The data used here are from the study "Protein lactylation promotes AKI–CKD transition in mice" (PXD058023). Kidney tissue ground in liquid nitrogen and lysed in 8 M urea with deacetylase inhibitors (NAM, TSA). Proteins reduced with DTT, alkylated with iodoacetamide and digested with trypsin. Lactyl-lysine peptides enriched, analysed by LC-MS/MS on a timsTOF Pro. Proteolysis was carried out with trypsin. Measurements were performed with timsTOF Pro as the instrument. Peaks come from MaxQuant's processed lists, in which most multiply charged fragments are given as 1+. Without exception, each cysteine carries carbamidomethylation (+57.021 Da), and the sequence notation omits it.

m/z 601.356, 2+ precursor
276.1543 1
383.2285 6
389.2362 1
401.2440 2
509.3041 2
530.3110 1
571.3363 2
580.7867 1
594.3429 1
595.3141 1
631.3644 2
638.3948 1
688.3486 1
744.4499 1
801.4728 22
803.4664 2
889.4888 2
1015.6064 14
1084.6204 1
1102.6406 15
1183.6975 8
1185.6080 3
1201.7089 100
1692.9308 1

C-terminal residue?
That is lysine (K).

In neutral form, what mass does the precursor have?
The value is 1200.697 Da, the product of (m/z − 1.00728) and 2.

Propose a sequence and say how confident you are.
VSK(hib)GLELLEK
ID confidence: fairly high, 90%
Next best: nothing close

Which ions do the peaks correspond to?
[(276.1543, "y2"), (383.2285, "b3-H2O"), (389.2362, "y3"), (401.2440, "b3"), (571.3363, "b5"), (631.3644, "y5"), (744.4499, "y6"), (801.4728, "y7"), (1015.6064, "y8"), (1084.6204, "y9-H2O"), (1102.6406, "y9"), (1201.7089, "precursor")]

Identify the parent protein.
Immunoglobulin-binding protein 1 (Igbp1, Q61249), residues 43 to 52.

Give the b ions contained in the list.
b3 and b5.